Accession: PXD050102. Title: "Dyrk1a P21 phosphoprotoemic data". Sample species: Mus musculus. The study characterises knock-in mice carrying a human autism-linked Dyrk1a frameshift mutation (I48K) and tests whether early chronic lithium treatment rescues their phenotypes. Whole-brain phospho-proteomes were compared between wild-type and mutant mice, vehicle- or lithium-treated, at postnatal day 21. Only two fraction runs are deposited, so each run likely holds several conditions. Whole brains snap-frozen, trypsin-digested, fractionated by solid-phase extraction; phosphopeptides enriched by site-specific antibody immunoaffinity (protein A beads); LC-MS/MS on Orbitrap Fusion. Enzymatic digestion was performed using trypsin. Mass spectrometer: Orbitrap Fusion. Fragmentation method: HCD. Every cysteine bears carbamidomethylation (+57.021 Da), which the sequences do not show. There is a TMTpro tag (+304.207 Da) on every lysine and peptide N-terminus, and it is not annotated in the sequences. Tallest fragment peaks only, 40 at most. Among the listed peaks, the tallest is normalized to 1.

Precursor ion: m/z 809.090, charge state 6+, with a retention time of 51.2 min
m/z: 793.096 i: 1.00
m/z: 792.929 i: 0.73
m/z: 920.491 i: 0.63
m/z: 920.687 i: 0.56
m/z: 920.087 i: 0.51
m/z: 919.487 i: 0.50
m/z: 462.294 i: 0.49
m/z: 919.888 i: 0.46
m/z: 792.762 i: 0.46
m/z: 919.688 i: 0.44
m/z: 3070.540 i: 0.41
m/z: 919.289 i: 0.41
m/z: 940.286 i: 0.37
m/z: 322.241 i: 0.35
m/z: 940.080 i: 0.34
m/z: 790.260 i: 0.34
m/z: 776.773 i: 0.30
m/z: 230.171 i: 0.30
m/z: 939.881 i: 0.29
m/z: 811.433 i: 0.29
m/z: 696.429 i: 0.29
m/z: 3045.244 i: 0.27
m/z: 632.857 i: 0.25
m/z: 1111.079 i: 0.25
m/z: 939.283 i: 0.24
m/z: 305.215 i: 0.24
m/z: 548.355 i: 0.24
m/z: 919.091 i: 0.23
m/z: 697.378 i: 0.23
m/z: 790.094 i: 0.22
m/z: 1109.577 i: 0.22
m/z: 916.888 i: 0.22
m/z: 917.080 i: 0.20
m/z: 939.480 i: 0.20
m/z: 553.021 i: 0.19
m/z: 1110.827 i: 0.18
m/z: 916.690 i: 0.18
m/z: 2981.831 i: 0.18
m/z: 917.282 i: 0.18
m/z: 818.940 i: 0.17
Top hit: EGKPEDEVEPEDEEKS[Phospho]DEEEKPDKK (confidence 0.90)
Modified residues: phosphorylation on S16; Chemical formula: C169[13C]42H341N36[15N]12O76P; Calculated monoisotopic mass: 4848.5085 Da; Share of listed intensity explained: 30%; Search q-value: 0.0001; Source protein: Transcription elongation factor A (SII)-like 6 (Tceal6, Q9DB24); Location: 15-39
Ion assignments: 793.10 is precursor-H3PO4^6 2nd isotope, 792.93 is precursor-H3PO4^6 isotope, 462.29 is b3^2, 792.76 is precursor-H3PO4^6, 811.43 is b9^2, 632.86 is b6^2, 305.22 is tag ion, 548.36 is y4^2, 697.38 is b7^2, 553.02 is y6^3